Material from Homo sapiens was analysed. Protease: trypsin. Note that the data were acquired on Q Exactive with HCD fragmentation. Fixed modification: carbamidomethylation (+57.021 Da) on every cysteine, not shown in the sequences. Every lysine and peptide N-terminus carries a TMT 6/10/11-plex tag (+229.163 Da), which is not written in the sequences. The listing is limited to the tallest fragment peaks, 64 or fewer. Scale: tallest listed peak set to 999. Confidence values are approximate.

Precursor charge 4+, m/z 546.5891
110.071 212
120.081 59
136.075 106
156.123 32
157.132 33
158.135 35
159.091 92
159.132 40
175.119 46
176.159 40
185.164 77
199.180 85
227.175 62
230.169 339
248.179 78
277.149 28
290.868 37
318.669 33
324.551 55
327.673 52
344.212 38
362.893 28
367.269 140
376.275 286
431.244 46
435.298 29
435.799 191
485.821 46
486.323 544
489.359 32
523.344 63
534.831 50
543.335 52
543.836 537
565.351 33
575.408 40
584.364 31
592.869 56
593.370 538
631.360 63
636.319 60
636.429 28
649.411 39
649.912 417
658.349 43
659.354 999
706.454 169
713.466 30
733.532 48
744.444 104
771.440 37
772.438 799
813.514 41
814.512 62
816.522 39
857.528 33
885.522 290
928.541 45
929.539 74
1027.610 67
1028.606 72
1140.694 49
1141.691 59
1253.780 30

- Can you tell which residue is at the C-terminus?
  Lysine, written K.

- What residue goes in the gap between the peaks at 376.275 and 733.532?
  A difference of 357.257 is observed; it matches lysine (K) with a TMT 6/10/11-plex tag, residue mass 357.258.

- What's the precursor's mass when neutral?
  Result 2182.327 Da; calc: (m/z − 1.00728) × 4.

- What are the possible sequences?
  * NSDLLLLVDTHKK	99%

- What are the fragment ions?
  110.071 = immonium H; 199.180 = internal LL-CO; 227.175 = internal LL; 230.169 = whole tag; 290.868 = y3+++; 324.551 = y4+++; 344.212 = b1; 362.893 = y5+++; 367.269 = y2++; 376.275 = y1; 431.244 = b2; 435.799 = y3++; 486.323 = y4++; 534.831 = y5-H2O++; 543.836 = y5++; 584.364 = y6-H2O++; 593.370 = y6++; 631.360 = a4; 649.912 = y7++; 659.354 = b4; 706.454 = y8++; 733.532 = y2; 744.444 = a5; 772.438 = b5; 857.528 = a6; 885.522 = b6

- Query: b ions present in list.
  b1, b2, b4, b5 and b6.

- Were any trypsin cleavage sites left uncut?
  Missed after K12; count 1.

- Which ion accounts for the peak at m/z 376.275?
  m/z 376.275 is assigned as y1, that is, the last residue (K), charge 1+.

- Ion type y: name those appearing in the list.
  y1, y2, y3, y4, y5, y6, y7 and y8.